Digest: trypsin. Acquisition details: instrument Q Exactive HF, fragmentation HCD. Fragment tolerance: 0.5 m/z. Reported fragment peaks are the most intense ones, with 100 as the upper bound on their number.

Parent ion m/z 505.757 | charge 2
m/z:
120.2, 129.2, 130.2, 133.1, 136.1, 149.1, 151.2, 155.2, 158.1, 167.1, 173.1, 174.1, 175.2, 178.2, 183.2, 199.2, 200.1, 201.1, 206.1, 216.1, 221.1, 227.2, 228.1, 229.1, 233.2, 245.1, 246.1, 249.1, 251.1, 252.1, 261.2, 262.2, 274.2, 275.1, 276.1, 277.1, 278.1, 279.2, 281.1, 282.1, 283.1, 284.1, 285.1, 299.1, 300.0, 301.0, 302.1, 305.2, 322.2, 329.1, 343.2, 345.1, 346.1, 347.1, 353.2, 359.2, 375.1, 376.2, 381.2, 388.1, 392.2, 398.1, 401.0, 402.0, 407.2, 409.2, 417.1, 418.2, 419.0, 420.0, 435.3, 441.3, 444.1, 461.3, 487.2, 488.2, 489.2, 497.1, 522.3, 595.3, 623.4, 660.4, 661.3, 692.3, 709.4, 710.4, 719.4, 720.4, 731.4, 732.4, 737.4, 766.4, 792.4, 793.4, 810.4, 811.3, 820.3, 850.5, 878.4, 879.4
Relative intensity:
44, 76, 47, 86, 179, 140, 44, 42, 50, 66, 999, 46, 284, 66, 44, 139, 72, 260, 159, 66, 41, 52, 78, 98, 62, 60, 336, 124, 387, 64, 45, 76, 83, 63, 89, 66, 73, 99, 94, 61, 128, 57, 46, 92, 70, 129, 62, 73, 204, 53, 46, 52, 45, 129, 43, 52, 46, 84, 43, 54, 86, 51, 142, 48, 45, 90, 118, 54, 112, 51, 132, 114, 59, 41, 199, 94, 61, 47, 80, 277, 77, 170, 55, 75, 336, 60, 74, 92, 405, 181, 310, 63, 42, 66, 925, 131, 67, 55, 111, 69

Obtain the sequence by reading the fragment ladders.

The 2+ precursor ion, m/z 505.757, has neutral mass 1009.499 Da.

The y series is read from the C-terminus and starts from water plus a proton (19.018):
y1 175.2: +156.2 = R
y2 322.2: +147.0 = F
y3 435.3: +113.1 = L/I
y4 595.3: +160.0 = C(+57.02)
y5 709.4: +114.1 = N
y6 810.4: +101.0 = T
Final y -> MH+: 200.1 = a gap that may be A + E, or L/I + S, or T + V (this step gives no order)

Together the steps give (200.1 Da)TNC[Carbamidomethyl]LFR, with each open stretch written as its mass. Read L as L or I.

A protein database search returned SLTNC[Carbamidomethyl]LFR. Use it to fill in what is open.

- SL: calculated 200.116, observed 200.1
Its calculated mass is 1009.502 Da, and the precursor gives 1009.499.

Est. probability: 99%
Ions assigned: 173.1 is a2 | 175.2 is y1 | 183.2 is b2-H2O | 201.1 is b2 | 274.2 is a3 | 305.2 is y2-NH3 | 322.2 is y2 | 398.1 is b4-H2O | 435.3 is y3 | 595.3 is y4 | 692.3 is y5-NH3 | 709.4 is y5 | 710.4 is y5 isotope | 792.4 is y6-H2O | 810.4 is y6 | 811.3 is y6 isotope